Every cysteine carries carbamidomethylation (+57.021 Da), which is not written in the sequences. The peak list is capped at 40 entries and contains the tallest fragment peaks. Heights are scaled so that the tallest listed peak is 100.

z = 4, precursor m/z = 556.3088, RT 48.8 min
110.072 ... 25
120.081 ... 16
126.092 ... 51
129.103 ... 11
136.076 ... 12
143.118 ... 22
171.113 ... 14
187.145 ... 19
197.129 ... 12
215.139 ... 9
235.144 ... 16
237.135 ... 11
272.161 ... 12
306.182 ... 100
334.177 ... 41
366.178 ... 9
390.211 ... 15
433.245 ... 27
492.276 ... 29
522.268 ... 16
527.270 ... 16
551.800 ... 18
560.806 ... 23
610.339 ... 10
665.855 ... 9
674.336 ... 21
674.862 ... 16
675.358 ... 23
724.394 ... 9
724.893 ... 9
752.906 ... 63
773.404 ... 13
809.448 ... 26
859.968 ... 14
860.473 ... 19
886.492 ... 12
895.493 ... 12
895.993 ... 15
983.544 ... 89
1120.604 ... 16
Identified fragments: 390.21: y3 | 527.27: y4 | 674.34: y5 | 773.40: y6 | 886.49: y7 | 983.54: y8 | 492.28: y8²⁺ | 1120.60: y9 | 560.81: y9²⁺ | 610.34: y10²⁺ | 674.86: y11²⁺ | 724.39: y12²⁺ | 752.91: y13²⁺ | 809.45: y14²⁺ | 859.97: y15²⁺ | 895.49: y16²⁺ | 171.11: b1 | 334.18: b2 | 433.25: b3 | 665.86: y11-H2O²⁺ | 143.12: a1 | 306.18: a2 | 187.15: int. TL-CO | 197.13: int. TL-H2O | 215.14: int. TL | 237.14: int. VH | 272.16: int. VAT | 366.18: int. EVH | 110.07: H immonium | 120.08: F immonium | 136.08: Y immonium | 675.36: y11²⁺ isotope | 724.89: y12²⁺ isotope | 860.47: y15²⁺ isotope | 895.99: y16²⁺ isotope
ID: (+42.01)-KYVATLGVEVHPLVFHTNR
Confidence: confident
Monoisotopic mass: 2221.2008 Da
Intensity explained: 87%
Cleavages seen: 16 of 18
Organism: Homo sapiens
Neutral mass: 2221.206 Da
Order not fixed by the main ion series: T17-R19

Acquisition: organism=Homo sapiens. Proteolysis: trypsin. Ions fragmented via HCD.